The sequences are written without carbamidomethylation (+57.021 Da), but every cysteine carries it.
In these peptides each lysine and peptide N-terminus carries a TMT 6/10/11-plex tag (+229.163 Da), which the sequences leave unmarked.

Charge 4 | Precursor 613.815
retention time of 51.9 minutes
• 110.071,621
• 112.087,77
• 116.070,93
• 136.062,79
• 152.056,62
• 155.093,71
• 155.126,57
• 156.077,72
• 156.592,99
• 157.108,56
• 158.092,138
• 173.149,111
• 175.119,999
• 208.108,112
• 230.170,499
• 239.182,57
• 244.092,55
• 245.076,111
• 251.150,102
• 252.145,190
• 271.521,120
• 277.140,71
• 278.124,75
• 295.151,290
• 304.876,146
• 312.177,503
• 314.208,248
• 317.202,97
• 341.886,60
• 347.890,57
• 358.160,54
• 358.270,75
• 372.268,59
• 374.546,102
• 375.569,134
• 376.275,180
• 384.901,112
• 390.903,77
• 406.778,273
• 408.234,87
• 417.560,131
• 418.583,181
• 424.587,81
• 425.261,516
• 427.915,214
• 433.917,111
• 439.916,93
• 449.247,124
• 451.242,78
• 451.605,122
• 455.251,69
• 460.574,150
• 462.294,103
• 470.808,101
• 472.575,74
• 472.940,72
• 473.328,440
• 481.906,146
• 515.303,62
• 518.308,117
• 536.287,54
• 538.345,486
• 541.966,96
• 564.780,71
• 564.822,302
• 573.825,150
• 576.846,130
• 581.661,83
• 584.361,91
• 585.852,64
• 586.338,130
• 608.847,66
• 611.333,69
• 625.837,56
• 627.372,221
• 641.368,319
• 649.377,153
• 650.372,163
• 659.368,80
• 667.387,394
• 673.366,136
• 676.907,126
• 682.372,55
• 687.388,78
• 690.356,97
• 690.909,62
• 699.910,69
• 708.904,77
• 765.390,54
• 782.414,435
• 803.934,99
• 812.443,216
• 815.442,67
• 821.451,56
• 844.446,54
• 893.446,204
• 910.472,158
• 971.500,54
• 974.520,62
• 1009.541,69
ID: RKS[+79.9663]QM[+15.9949]EEVQDELIHR
How sure: 99%
Monoisotopic mass: 2451.2347 Da; Explained intensity: 46%; Bonds covered: 9 of 14; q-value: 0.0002
Assigned peaks: {"110.071": "Imm-H", "112.087": "Imm-R-NH3", "156.592": "y2²⁺", "157.108": "y1-H2O", "158.092": "y1-NH3", "175.119": "y1", "230.170": "tag ion", "244.092": "int(QD)", "245.076": "int(DE)", "251.150": "int(IH)", "295.151": "y2-NH3", "312.177": "y2", "358.160": "int(EEV)", "372.268": "b2²⁺", "406.778": "b3-H3PO4²⁺", "408.234": "y3-NH3", "425.261": "y3", "470.808": "b4-H3PO4²⁺", "481.906": "b7³⁺", "538.345": "y4", "608.847": "b6-H3PO4²⁺", "649.377": "y5-H2O", "667.387": "y5", "673.366": "b7-H3PO4²⁺", "765.390": "y6-NH3", "782.414": "y6", "844.446": "b10-H3PO4²⁺", "910.472": "y7", "1009.541": "y8"}

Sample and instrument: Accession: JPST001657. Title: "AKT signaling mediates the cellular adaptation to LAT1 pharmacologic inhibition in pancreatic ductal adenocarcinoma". The specimen is from Homo sapiens. The peptides result from digestion with trypsin. Instrument for these spectra: Q Exactive.